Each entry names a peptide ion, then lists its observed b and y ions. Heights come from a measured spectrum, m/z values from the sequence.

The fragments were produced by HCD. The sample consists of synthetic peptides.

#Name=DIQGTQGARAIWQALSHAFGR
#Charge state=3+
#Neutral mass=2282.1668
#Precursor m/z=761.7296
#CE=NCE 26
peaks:
mz:229.118, abundance:18, assignment:b_2
mz:337.672, abundance:12, assignment:y_6^2+
mz:357.177, abundance:12, assignment:b_3
mz:450.246, abundance:12, assignment:y_4
mz:499.754, abundance:12, assignment:b_10^2+
mz:586.802, abundance:12, assignment:y_10^2+
mz:587.305, abundance:35, assignment:y_5
mz:674.337, abundance:41, assignment:y_6
mz:713.365, abundance:12, assignment:b_13^2+
mz:748.884, abundance:24, assignment:b_14^2+
mz:787.421, abundance:24, assignment:y_7
mz:792.431, abundance:6, assignment:y_14^2+
mz:820.942, abundance:18, assignment:y_15^2+
mz:858.458, abundance:24, assignment:y_8
mz:884.971, abundance:29, assignment:y_16^2+
mz:935.495, abundance:24, assignment:y_17^2+
mz:952.990, abundance:6, assignment:b_18^2+
mz:964.006, abundance:100, assignment:y_18^2+
mz:986.517, abundance:18, assignment:y_9
mz:998.501, abundance:6, assignment:b_10
mz:1028.035, abundance:47, assignment:y_19^2+
mz:1111.585, abundance:24, assignment:b_11
mz:1172.596, abundance:12, assignment:y_10
mz:1297.665, abundance:6, assignment:b_12

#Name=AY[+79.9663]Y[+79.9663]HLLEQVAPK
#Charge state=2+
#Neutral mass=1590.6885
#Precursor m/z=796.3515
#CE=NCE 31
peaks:
mz:147.113, abundance:18, assignment:y_1
mz:244.166, abundance:100, assignment:y_2
mz:315.074, abundance:14, assignment:b_2
mz:315.203, abundance:29, assignment:y_3
mz:414.271, abundance:3, assignment:y_4
mz:517.803, abundance:2, assignment:y_9^2+
mz:525.690, abundance:3, assignment:b_7^2+
mz:542.330, abundance:4, assignment:y_5
mz:558.104, abundance:11, assignment:b_3
mz:589.720, abundance:23, assignment:b_8^2+
mz:639.318, abundance:10, assignment:y_10^2+
mz:671.372, abundance:12, assignment:y_6
mz:695.163, abundance:22, assignment:b_4
mz:784.456, abundance:15, assignment:y_7
mz:808.247, abundance:27, assignment:b_5
mz:897.540, abundance:12, assignment:y_8
mz:921.331, abundance:22, assignment:b_6
mz:1034.599, abundance:8, assignment:y_9
mz:1050.373, abundance:17, assignment:b_7
mz:1178.432, abundance:29, assignment:b_8
mz:1277.500, abundance:27, assignment:b_9
mz:1348.537, abundance:34, assignment:b_10

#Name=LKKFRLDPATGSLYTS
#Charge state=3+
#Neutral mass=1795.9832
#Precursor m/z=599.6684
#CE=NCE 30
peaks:
mz:106.050, abundance:18, assignment:y_1
mz:207.098, abundance:69, assignment:y_2
mz:242.186, abundance:11, assignment:b_2
mz:370.161, abundance:4, assignment:y_3
mz:451.285, abundance:25, assignment:b_7^2+
mz:535.329, abundance:5, assignment:b_9^2+
mz:585.853, abundance:5, assignment:b_10^2+
mz:614.364, abundance:9, assignment:b_11^2+
mz:657.880, abundance:57, assignment:b_12^2+
mz:714.422, abundance:100, assignment:b_13^2+
mz:795.954, abundance:64, assignment:b_14^2+
mz:846.478, abundance:9, assignment:b_15^2+
mz:901.562, abundance:11, assignment:b_7
mz:1069.652, abundance:2, assignment:b_9
mz:1314.753, abundance:3, assignment:b_12
mz:1427.837, abundance:3, assignment:b_13

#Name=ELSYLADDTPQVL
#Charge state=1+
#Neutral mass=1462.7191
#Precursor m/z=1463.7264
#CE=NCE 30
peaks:
mz:243.134, abundance:10, assignment:b_2
mz:330.166, abundance:14, assignment:b_3
mz:456.282, abundance:100, assignment:y_4
mz:493.229, abundance:29, assignment:b_4
mz:557.329, abundance:17, assignment:y_5
mz:606.313, abundance:14, assignment:b_5
mz:677.350, abundance:10, assignment:b_6
mz:907.404, abundance:9, assignment:b_8
mz:1008.452, abundance:12, assignment:b_9

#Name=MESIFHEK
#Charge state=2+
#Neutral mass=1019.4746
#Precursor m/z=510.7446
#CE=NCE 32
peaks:
mz:147.113, abundance:7, assignment:y_1
mz:261.090, abundance:47, assignment:b_2
mz:276.155, abundance:10, assignment:y_2
mz:348.122, abundance:12, assignment:b_3
mz:380.703, abundance:3, assignment:y_6^2+
mz:413.214, abundance:34, assignment:y_3
mz:445.224, abundance:2, assignment:y_7^2+
mz:560.283, abundance:38, assignment:y_4
mz:673.367, abundance:13, assignment:y_5
mz:745.334, abundance:1, assignment:b_6
mz:760.399, abundance:100, assignment:y_6
mz:874.376, abundance:1, assignment:b_7
mz:889.441, abundance:43, assignment:y_7